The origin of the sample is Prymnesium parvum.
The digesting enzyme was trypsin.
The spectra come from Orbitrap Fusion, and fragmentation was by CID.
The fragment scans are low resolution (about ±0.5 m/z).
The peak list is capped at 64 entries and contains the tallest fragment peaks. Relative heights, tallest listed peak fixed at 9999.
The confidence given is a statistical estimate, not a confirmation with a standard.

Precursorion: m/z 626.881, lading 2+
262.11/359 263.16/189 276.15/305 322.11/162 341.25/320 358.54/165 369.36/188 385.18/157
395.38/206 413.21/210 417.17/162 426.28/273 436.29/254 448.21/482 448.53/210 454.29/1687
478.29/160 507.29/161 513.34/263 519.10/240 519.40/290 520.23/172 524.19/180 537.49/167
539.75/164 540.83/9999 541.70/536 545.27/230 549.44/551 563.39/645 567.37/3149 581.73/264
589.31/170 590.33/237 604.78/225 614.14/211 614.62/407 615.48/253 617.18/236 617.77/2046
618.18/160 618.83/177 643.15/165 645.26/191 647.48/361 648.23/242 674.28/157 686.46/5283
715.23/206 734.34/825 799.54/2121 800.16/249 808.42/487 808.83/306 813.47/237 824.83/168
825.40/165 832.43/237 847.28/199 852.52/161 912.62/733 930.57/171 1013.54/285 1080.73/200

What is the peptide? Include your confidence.
ATPALLPSLLTR (prob. 99%)

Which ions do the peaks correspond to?
276.15  y2
341.25  b4
426.28  a5
436.29  b5-H2O
454.29  b5
540.83  y10^2+
549.44  b6-H2O
567.37  b6
617.77  prec-H2O^2+
686.46  y6
799.54  y7
912.62  y8
1080.73  y10